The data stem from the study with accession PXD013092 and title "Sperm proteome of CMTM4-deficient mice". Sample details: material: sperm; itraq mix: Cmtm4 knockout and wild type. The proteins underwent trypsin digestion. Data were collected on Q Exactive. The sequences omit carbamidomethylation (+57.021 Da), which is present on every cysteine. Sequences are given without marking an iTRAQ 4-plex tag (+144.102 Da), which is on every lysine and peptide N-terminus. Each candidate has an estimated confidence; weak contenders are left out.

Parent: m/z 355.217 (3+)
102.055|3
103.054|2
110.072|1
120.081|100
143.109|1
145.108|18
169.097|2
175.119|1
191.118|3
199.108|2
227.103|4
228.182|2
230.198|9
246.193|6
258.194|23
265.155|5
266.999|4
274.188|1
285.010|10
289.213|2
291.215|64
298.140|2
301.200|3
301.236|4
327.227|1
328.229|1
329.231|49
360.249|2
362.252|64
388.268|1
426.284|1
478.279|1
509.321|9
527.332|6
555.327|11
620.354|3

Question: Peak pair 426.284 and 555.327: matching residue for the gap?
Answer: Subtraction gives 129.043, which matches the residue mass of glutamate (E) (129.043).

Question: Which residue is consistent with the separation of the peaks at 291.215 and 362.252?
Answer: gap=71.037; residue=alanine (A); residue mass=71.037

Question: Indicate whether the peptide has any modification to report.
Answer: No, none.

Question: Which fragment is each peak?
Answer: 291.215 y1 +K, 362.252 y2 +A, 509.321 y3 +F, 258.194 b1 +L, 329.231 b2 +A, 426.284 b3 +P, 555.327 b4 +E, 274.188 y1-NH3, 620.354 y4-H2O, 230.198 a1, 301.236 a2, 527.332 a4, 169.097 AP internal, 199.108 PE-CO internal, 227.103 PE internal, 298.140 APE internal, 102.055 E immonium, 120.081 F immonium, 145.108 tag ion

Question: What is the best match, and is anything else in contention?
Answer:
- LAPEFAK (prob. 0.99)